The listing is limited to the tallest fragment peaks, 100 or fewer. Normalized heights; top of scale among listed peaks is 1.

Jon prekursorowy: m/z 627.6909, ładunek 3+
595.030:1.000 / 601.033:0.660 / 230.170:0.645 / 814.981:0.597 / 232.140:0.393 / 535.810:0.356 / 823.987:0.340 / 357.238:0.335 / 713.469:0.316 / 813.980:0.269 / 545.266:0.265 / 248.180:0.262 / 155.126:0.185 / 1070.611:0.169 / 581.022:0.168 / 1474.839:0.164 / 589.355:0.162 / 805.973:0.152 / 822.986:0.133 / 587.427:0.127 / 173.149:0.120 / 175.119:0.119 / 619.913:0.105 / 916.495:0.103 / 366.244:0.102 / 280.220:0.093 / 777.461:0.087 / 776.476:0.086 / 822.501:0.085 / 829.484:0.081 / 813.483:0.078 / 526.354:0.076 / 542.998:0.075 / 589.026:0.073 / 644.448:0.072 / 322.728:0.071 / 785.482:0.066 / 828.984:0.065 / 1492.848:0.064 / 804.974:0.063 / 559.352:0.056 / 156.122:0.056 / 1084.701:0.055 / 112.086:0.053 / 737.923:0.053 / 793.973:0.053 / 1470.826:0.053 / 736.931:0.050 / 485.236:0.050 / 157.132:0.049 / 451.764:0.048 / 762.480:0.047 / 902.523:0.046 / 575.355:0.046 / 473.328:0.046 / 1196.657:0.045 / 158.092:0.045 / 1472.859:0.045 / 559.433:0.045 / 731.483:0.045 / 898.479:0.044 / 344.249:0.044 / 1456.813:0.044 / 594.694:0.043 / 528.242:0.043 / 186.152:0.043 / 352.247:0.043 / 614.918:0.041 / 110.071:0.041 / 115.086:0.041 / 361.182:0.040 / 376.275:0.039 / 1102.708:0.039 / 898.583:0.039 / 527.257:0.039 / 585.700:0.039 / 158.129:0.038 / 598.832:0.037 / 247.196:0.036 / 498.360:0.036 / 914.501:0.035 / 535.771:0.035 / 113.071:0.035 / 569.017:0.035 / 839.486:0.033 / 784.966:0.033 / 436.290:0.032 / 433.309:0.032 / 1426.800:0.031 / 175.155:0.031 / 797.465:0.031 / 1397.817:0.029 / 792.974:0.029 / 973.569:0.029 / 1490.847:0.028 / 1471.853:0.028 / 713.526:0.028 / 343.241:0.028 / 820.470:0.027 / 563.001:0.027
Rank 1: [TMT6plex]-K[TMT6plex]GS[Phospho]PAK[TMT6plex]PSEGR, very strong
Molecular formula: C70[13C]12H141N19[15N]3O25P
Calculated mass: 1880.0489 Da
Explained intensity: 43%
Protein's organism: Homo sapiens
Measured neutral mass: 1880.051 Da
Order not fixed by the main ion series: P7-S8
Annotated peaks:
112.086: Imm-R-NH3
158.092: y1-NH3
175.119: y1
230.170: intact tag
232.140: y2
322.728: b2²⁺
357.238: b3-H3PO4²⁺
361.182: y3
451.764: y6²⁺
526.354: PAK[TMT6plex] internal
527.257: y5-H2O
528.242: y5-NH3
535.810: y8²⁺
545.266: y5
559.433: a1
587.427: b1
595.030: precursor-H3PO4³⁺
598.832: y10-H3PO4²⁺
619.913: b6-H3PO4²⁺
644.448: b2
713.469: b3-H3PO4
776.476: b9-H3PO4²⁺
839.486: PAK[TMT6plex]PSE internal
902.523: y6
973.569: y7
1070.611: y8
1196.657: y10-H3PO4

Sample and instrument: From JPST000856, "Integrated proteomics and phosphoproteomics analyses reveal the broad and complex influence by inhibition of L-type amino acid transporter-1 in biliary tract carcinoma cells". The sample was taken from Homo sapiens. The sample: strain: HuCCT1; material: biliary tract cancer cells; extract: IMAC phosphopeptide enrichment. Cleaved with trypsin. The instrument used was Q Exactive.